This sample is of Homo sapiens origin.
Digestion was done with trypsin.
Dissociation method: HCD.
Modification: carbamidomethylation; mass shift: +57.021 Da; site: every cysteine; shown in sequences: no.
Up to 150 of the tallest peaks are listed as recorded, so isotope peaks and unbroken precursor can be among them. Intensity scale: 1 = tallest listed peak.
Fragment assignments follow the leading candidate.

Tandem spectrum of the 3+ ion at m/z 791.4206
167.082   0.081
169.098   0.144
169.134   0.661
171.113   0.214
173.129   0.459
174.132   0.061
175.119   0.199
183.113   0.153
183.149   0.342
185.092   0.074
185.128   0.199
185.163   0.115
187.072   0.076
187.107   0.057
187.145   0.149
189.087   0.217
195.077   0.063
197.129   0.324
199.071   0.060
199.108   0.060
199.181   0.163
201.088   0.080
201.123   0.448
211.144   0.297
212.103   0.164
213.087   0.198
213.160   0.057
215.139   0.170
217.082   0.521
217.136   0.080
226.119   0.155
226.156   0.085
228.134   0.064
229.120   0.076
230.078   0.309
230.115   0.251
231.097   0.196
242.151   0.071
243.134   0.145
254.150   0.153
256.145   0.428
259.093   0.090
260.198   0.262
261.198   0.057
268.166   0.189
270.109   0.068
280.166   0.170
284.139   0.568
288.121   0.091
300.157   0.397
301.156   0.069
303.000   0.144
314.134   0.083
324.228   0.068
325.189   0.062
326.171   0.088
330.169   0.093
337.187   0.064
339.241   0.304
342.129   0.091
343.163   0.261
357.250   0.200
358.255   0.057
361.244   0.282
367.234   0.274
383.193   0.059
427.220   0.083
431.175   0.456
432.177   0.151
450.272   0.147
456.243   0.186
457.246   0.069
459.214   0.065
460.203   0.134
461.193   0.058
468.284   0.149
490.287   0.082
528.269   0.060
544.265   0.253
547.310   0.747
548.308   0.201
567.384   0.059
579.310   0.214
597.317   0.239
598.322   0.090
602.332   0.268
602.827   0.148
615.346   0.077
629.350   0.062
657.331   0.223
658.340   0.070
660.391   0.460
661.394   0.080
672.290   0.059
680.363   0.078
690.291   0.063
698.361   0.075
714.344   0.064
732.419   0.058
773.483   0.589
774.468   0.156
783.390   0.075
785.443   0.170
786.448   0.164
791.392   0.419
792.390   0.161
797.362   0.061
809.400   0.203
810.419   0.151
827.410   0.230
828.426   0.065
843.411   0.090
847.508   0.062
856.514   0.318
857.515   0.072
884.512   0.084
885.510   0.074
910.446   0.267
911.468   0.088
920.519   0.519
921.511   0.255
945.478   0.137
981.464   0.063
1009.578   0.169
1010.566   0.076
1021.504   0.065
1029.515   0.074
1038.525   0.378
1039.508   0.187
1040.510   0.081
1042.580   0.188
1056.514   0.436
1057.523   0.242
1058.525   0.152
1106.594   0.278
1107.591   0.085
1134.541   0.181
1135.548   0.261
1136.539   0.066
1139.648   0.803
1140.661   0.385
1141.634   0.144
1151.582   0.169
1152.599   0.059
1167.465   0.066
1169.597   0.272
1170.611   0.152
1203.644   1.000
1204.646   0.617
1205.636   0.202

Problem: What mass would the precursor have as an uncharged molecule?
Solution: Neutral mass: 2371.240 Da; formula: (m/z − 1.00728) × 3.

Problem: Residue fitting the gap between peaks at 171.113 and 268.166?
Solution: The gap is 97.053, which matches proline (P), residue mass 97.053.

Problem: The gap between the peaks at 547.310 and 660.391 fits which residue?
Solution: The residue mass of leucine or isoleucine (L/I) is 113.084, which matches the gap of 113.081.

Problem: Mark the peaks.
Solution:
y2 +LK: 260.198
y3 +T: 361.244
y4 +E: 490.287
y5 +G: 547.310
y6 +I: 660.391
y7 +L: 773.483
y8 +M[Oxidation]: 920.519
y9 +W: 1106.594
y10 +P: 1203.644
y10++: 602.332
b2 +LG: 171.113
b3 +P: 268.166
b4 +V: 367.234
b5 +T: 468.284
b6 +E: 597.317
b7 +T: 698.361
b8 +E: 827.410
b10 +TQ: 1056.514
b11 +L: 1169.597
y8-CH4SO: 856.514
y10-CH4SO: 1139.648
b5-H2O: 450.272
b6-H2O: 579.310
b7-H2O: 680.363
b8-H2O: 809.400
b9-H2O: 910.446
b10-H2O: 1038.525
b10-NH3: 1039.508
b11-H2O: 1151.582
b11-NH3: 1152.599
a4: 339.241
int(GPV): 254.150
int(GET-H2O): 270.109
int(GET): 288.121
int(IGE): 300.157
int(VTE): 330.169
int(PVTE): 427.220
int(PWM[Oxidation]): 431.175
int(TETQ): 460.203
int(PVTET): 528.269
y2 isotope: 261.198
int(PWM[Oxidation]) isotope: 432.177
b6 isotope: 598.322
y6 isotope: 661.394
y8-CH4SO isotope: 857.515
b10-NH3 isotope: 1040.510
b10 isotope: 1057.523
b10 2nd isotope: 1058.525
y9 isotope: 1107.591
y10-CH4SO isotope: 1140.661
y10 isotope: 1204.646

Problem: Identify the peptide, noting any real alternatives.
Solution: {"LGPVTETETQLPWM[Oxidation]LIGETLK": "almost certain"}

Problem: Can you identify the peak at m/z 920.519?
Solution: The peak at m/z 920.519 is assigned to y8, which represents the last 8 residues (MLIGETLK), charge 1+.